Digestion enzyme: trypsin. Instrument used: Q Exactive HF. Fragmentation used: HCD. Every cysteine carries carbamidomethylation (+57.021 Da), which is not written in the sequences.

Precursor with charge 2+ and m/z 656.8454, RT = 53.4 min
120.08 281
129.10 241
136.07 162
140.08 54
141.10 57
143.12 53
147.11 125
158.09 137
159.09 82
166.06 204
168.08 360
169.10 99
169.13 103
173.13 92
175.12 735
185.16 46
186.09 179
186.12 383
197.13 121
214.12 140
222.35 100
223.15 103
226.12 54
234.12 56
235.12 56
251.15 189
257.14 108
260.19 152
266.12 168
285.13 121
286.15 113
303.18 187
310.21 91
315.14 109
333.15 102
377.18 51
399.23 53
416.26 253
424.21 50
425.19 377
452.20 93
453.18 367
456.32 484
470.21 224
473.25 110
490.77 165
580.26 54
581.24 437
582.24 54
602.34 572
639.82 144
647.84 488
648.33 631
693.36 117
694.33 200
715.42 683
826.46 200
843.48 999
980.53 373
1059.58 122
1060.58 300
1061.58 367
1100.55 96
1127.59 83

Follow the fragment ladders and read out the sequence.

From precursor m/z 656.8454 and charge 2+, the neutral mass comes to 1311.676 Da.

In the y series, reading runs from the C-terminus and begins at water plus a proton (19.018):
y1 175.12: +156.10 = R
y2 303.18: +128.06 = Q
y3 416.26: +113.08 = L/I
y4 602.34: +186.08 = W
y5 715.42: +113.08 = L/I
y6 843.48: +128.06 = Q
y7 980.53: +137.05 = H
Step from the last y ion to MH+: 332.15 = residues not identified by this step

b ions: N-terminus first, starting mass one proton (1.007):
b2 186.09: +185.08 = possibly A + N, or G + Q
b3 333.15: +147.06 = F
b4 470.21: +137.06 = H

Combined: <gap 185.08>FHQLWLQR. These steps give only the mass of each gap. Mass does not tell L from I, so L stands for either.

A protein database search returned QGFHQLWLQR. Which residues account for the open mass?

185.08 = QG (calculated 185.080)
Whole peptide: calculated 1311.684 Da, measured 1311.676.

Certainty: 0.99
Annotated peaks:
120.08: imm. F
158.09: a2
159.09: imm. W
168.08: b2-H2O
175.12: y1
186.09: b2
257.14: int. FH-CO
266.12: int. HQ
285.13: int. FH
286.15: y2-NH3
303.18: y2
315.14: b3-H2O
333.15: b3
399.23: y3-NH3
416.26: y3
452.20: b4-H2O
453.18: b4-NH3
470.21: b4
490.77: y7(2+)
580.26: b5-H2O
581.24: b5-NH3
602.34: y4
647.84: prec-H2O(2+)
648.33: prec-NH3(2+)
694.33: b6-NH3
715.42: y5
826.46: y6-NH3
843.48: y6
980.53: y7